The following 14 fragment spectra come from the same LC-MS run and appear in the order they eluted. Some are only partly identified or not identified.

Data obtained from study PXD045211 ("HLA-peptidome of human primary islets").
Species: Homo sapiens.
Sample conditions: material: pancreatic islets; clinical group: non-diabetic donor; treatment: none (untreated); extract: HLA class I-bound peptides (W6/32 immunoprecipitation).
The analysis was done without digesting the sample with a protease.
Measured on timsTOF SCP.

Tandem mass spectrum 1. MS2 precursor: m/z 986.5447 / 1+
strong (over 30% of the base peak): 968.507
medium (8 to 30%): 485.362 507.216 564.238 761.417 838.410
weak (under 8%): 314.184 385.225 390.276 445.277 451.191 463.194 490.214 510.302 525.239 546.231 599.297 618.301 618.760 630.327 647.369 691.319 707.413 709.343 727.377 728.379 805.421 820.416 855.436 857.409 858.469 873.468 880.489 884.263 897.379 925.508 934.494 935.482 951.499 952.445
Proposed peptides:
#1 QPNTTGKQL (0.99)
PTMs: none
Intensity explained: 56%
Neutral mass: 985.537 Da
Fragment assignments:
int. GKQ: 314.184
y4: 445.277
b5-NH3: 525.239
y6: 647.369
b7: 727.377
y7: 761.417
b8-NH3: 838.410
b8: 855.436
y8: 858.469
p-H2O: 968.507

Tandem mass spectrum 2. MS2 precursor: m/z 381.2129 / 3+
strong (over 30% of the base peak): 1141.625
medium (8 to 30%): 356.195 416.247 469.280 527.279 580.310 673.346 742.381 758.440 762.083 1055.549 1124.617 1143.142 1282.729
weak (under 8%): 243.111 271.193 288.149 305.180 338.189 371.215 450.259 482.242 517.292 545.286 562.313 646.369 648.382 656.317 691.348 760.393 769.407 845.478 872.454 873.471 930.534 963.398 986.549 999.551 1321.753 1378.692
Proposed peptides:
#1 RMKEQILSH (0.99)
PTMs: none
Intensity explained: 52%
Neutral mass: 1140.617 Da
Fragment assignments:
y2: 243.111
b2: 288.149
y3-H2O: 338.189
y3: 356.195
b3: 416.247
b7++: 450.259
y4: 469.280
a4: 517.292
b4-H2O: 527.279
b4: 545.286
y5-NH3: 580.310
b5-NH3: 656.317
b5: 673.346
b6-NH3: 769.407
b8: 986.549
p: 1141.625

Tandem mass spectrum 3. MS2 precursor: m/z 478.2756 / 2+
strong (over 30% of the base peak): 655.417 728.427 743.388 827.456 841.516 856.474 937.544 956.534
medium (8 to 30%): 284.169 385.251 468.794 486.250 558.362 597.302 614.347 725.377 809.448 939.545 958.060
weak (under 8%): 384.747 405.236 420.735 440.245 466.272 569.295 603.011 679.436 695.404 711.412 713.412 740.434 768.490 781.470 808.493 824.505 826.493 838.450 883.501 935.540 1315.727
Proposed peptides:
#1 VLEKAMHK (0.99)
PTMs: none
Intensity explained: 27%
Neutral mass: 954.537 Da
Fragment assignments:
y2: 284.169
y4: 486.250
y5: 614.347
y6-H2O: 725.377
y6: 743.388
b7: 809.448
y7: 856.474

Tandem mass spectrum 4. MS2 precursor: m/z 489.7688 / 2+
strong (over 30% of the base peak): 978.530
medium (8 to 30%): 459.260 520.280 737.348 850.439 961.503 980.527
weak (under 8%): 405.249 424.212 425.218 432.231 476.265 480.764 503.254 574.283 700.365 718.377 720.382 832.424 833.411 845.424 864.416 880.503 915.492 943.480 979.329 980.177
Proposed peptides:
#1 KIYDPTNK (0.99)
PTMs: none
Intensity explained: 77%
Neutral mass: 977.523 Da
Fragment assignments:
b3: 405.249
y4: 459.260
p-H2O++: 480.764
b4-NH3: 503.254
b4: 520.280
y5: 574.283
b6-H2O: 700.365
b6: 718.377
y6: 737.348
b7: 832.424
y7-NH3: 833.411
y7: 850.439
p: 978.530

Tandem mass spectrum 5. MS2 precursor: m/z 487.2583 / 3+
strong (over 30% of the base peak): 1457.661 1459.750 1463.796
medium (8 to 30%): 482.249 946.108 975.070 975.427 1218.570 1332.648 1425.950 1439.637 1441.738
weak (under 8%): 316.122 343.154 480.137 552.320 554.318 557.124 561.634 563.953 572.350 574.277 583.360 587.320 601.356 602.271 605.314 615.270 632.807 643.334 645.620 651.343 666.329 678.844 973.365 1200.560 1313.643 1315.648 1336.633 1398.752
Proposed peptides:
#1 KLWGEEYNRHK (0.90)
PTMs: none
Intensity explained: 37%
Neutral mass: 1458.753 Da
Fragment assignments:
y4: 554.318
y10++: 666.329
y9-H2O: 1200.560
y9: 1218.570
b10: 1313.643
p: 1459.750

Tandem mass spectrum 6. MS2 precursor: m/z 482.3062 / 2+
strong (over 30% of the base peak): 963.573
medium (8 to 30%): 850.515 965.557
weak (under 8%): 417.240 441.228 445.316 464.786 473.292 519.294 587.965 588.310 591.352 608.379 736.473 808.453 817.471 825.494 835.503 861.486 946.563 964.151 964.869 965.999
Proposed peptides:
#1 LNKYLKGK (0.99)
PTMs: none
Intensity explained: 15%
Neutral mass: 962.598 Da
Fragment assignments:
y4: 445.316
b4: 519.294
y5-NH3: 591.352
y5: 608.379
y6: 736.473
y7: 850.515

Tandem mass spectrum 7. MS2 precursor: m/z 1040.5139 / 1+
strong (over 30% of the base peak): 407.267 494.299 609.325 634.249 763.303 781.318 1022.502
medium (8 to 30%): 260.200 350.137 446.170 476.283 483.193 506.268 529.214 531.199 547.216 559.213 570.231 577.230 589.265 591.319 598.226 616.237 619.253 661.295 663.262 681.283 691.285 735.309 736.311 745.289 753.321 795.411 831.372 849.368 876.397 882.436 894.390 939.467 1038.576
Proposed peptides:
#1 TGSWDSFLK (0.99)
PTMs: none
Intensity explained: 71%
Neutral mass: 1039.507 Da
Fragment assignments:
y2: 260.200
int. DSF: 350.137
y3: 407.267
int. GSWD: 446.170
y4-H2O: 476.283
y4: 494.299
b5-H2O: 529.214
b5: 547.216
y5-H2O: 591.319
y5: 609.325
b6-H2O: 616.237
b6: 634.249
a7: 753.321
b7-H2O: 763.303
b7: 781.318
y6: 795.411
b8-H2O: 876.397
y7: 882.436
b8: 894.390
y8: 939.467
p-H2O: 1022.502

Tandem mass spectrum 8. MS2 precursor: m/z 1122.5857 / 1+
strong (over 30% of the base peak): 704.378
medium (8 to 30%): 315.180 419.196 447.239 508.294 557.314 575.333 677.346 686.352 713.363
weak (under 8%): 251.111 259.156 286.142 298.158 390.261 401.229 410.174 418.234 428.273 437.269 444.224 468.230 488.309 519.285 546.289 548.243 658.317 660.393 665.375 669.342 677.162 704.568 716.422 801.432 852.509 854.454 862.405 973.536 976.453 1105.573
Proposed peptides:
#1 FLWKEPATM (0.99)
PTMs: none
Intensity explained: 65%
Neutral mass: 1121.578 Da
Fragment assignments:
y2: 251.111
int. WK: 315.180
y4: 419.196
int. LWK: 428.273
int. WKE: 444.224
b3: 447.239
y5: 548.243
b4-H2O: 557.314
b4: 575.333
y6-H2O: 658.317
b5-H2O: 686.352
b5: 704.378
b6: 801.432
b7-H2O: 854.454
y7: 862.405
b8: 973.536

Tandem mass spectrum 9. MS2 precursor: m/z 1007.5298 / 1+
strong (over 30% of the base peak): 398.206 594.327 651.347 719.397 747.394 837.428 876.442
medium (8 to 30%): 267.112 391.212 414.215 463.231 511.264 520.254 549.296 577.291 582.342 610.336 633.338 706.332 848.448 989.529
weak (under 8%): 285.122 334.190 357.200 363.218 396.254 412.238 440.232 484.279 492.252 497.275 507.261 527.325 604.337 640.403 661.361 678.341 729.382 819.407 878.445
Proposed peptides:
#1 GLWGPVHEL (0.99)
PTMs: none
Intensity explained: 83%
Neutral mass: 1006.523 Da
Fragment assignments:
int. HE: 267.112
int. PVH: 334.190
b3: 357.200
int. GPVH: 391.212
y3: 398.206
b4: 414.215
int. WGPV: 440.232
int. PVHE: 463.231
y4: 497.275
b5: 511.264
a6: 582.342
y5: 594.327
b6: 610.336
y6-H2O: 633.338
y6: 651.347
a7: 719.397
b7-H2O: 729.382
b7: 747.394
y7-H2O: 819.407
y7: 837.428
a8: 848.448
b8: 876.442
p-H2O: 989.529

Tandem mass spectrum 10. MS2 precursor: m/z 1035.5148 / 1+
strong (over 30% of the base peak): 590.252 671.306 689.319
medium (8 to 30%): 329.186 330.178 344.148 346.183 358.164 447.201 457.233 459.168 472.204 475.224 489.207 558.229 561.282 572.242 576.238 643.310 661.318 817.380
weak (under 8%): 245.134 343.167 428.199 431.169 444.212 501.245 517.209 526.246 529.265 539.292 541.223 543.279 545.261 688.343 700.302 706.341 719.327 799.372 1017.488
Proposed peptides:
#1 TMIEDVQSL (0.99)
PTMs: none
Intensity explained: 69%
Neutral mass: 1034.508 Da
Fragment assignments:
int. MI: 245.134
y3-H2O: 329.186
int. DVQ: 343.167
int. EDV: 344.148
b3: 346.183
int. IED: 358.164
int. IEDV: 457.233
int. EDVQ: 472.204
b4: 475.224
int. MIED: 489.207
y5-H2O: 543.279
b5-H2O: 572.242
b5: 590.252
a6: 661.318
b6-H2O: 671.306
b6: 689.319
b7-H2O: 799.372
b7: 817.380
p-H2O: 1017.488

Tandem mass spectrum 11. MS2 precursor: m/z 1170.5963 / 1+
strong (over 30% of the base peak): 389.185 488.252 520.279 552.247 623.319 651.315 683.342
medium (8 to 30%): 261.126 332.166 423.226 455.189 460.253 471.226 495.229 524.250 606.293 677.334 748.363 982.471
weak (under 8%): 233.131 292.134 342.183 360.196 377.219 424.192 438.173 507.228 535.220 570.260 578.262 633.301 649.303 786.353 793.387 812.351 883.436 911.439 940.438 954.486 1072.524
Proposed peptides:
#1 VPYQYPYAGL (0.99)
PTMs: none
Intensity explained: 86%
Neutral mass: 1169.589 Da
Fragment assignments:
int. PY-CO: 233.131
int. PY: 261.126
int. YQ: 292.134
int. PYA: 332.166
b3: 360.196
int. PYQ: 389.185
y4: 423.226
int. YPY: 424.192
int. YQY: 455.189
a4: 460.253
b4: 488.252
int. YPYA: 495.229
y5: 520.279
int. PYQY: 552.247
a5: 623.319
b5-H2O: 633.301
int. PYQYP: 649.303
b5: 651.315
y6: 683.342
b6: 748.363
a7: 883.436
b7: 911.439
a8: 954.486
b8: 982.471

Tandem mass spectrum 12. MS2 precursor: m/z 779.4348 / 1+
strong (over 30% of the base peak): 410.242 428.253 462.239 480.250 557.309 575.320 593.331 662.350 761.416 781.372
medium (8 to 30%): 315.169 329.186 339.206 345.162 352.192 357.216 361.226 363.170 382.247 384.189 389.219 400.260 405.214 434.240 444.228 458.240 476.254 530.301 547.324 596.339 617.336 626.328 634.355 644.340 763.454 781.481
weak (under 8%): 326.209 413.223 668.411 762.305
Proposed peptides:
#1 SVIGAFSV (0.95)
PTMs: none
Intensity explained: 69%
Neutral mass: 778.428 Da
Fragment assignments:
b4-H2O: 339.206
y3: 352.192
b4: 357.216
int. GAFS: 363.170
int. IGAF: 389.219
a5: 400.260
y4-H2O: 405.214
b5-H2O: 410.242
b5: 428.253
y5-H2O: 462.239
y5: 480.250
a6: 547.324
b6-H2O: 557.309
b6: 575.320
y6: 593.331
a7: 634.355
b7-H2O: 644.340
b7: 662.350
p-H2O: 761.416

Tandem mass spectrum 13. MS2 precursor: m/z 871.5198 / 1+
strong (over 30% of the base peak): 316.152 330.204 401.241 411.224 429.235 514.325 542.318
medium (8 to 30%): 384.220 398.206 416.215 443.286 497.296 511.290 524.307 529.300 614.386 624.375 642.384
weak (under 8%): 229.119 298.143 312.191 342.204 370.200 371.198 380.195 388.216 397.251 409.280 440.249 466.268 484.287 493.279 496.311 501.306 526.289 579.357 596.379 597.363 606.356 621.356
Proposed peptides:
#1 VESLLPIT (0.75)
#2 SLDLLPTL (0.10)
The fragments do not clearly separate these candidates.
Neutral mass: 870.513 Da
Fragment assignments for the first candidate:
b2: 229.119
y3-H2O: 312.191
b3: 316.152
y3: 330.204
a4: 401.241
b4-H2O: 411.224
b4: 429.235
y4: 443.286
a5: 514.325
b5-H2O: 524.307
b5: 542.318
b6-H2O: 621.356

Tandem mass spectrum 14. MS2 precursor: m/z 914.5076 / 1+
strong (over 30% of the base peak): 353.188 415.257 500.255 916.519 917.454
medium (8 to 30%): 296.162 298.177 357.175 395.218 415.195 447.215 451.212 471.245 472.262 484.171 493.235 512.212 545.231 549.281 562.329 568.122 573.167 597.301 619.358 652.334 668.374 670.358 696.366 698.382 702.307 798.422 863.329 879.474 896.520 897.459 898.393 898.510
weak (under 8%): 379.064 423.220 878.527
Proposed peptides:
#1 [-17.0265]-QLAGFPVTV (0.99)
PTMs: cyclisation to pyroglutamate on the N-terminus
Intensity explained: 51%
Neutral mass: 913.500 Da
Fragment assignments:
b3: 296.162
int. PVT: 298.177
b4: 353.188
y4: 415.257
a5: 472.262
b5: 500.255
y5: 562.329
b6: 597.301
y6: 619.358
a7: 668.374
b7: 696.366
p-H2O: 896.520
p-NH3: 897.459